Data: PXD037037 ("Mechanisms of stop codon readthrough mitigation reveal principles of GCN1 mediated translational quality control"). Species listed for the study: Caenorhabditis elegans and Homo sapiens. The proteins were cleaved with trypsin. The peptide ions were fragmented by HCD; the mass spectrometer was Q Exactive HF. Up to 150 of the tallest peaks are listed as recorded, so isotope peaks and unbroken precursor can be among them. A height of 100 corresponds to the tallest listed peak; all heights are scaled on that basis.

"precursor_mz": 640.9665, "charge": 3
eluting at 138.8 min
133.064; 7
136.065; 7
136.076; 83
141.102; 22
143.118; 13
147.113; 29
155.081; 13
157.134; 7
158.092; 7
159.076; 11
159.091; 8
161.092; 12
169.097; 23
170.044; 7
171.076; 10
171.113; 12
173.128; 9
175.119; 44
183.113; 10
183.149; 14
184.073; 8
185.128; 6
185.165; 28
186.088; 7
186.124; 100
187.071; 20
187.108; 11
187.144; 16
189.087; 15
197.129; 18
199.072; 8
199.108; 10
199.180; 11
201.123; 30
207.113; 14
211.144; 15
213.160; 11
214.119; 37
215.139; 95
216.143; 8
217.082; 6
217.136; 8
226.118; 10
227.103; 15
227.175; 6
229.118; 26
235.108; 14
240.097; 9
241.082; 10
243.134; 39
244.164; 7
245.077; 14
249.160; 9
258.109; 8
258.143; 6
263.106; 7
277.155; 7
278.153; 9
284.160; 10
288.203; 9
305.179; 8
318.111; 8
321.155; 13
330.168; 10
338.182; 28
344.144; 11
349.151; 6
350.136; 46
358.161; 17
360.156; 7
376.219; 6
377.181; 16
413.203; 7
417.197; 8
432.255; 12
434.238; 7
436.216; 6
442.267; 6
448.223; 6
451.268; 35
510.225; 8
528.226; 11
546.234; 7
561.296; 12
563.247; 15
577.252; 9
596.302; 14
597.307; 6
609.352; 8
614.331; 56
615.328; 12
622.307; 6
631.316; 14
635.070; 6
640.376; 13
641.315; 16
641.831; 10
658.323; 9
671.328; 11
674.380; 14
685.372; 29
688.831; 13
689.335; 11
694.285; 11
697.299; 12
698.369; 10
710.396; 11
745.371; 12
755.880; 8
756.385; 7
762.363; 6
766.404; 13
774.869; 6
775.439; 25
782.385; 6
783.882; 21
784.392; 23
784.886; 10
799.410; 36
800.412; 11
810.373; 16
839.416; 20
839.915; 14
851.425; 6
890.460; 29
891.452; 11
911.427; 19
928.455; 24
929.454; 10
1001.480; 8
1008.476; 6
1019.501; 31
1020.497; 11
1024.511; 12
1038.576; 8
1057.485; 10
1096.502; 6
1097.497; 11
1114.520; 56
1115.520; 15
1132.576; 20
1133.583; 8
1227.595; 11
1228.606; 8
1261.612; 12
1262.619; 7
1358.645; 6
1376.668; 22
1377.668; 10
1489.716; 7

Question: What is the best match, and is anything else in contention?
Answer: NVYADMLGEENAYLYR
Reliability: very strong, 99%

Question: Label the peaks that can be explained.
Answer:
175.119: y1
338.182: y2
451.268: y3
614.331: y4
685.372: y5
799.410: y6
928.455: y7
1057.485: y8
1114.520: y9
1227.595: y10
1358.645: y11
214.119: b2
377.181: b3
448.223: b4
563.247: b5
694.285: b6
158.092: y1-17
321.155: y2-17
434.238: y3-17
782.385: y6-17
911.427: y7-17
1096.502: y9-18
1097.497: y9-17
360.156: b3-17
186.124: a2
318.111: ADM internal
349.151: NAY internal
350.136: YAD internal
136.076: imm. Y
800.412: y6 isotope
929.454: y7 isotope
1115.520: y9 isotope
1228.606: y10 isotope

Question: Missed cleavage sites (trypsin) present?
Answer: It has none.

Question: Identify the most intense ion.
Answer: The identity of the m/z 186.124 peak is a2: the first 2 residues (NV), charge 1+, minus CO.

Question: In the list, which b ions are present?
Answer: b2, b3, b4, b5 and b6.